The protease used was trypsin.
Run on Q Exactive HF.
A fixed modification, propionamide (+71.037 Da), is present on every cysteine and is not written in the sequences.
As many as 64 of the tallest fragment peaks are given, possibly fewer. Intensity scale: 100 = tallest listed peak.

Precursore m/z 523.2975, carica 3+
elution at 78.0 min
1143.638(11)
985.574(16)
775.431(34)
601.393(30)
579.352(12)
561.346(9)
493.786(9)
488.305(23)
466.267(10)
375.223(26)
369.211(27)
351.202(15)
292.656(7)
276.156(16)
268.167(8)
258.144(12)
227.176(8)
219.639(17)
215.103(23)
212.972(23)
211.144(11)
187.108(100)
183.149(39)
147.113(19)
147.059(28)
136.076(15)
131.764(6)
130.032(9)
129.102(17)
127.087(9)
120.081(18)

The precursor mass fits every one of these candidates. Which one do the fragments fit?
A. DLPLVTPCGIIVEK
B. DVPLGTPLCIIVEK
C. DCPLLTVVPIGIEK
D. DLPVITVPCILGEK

B fits best. The b and y ions that match come to 5 for A, 9 for B, 2 for C and 3 for D.

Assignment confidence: high
Fragment assignments: 129.102 (y1-H2O+); 147.113 (y1+); 183.149 (internal PL-CO); 187.108 (a2+); 211.144 (internal PL); 215.103 (b2+); 227.176 (internal II); 258.144 (y2-H2O+); 268.167 (internal PLG); 276.156 (y2+); 369.211 (internal PLGT); 375.223 (y3+); 466.267 (internal PLGTP); 488.305 (y4+); 579.352 (internal PLGTPL); 601.393 (y5+); 775.431 (y6+); 985.574 (y8+); 1143.638 (y10+)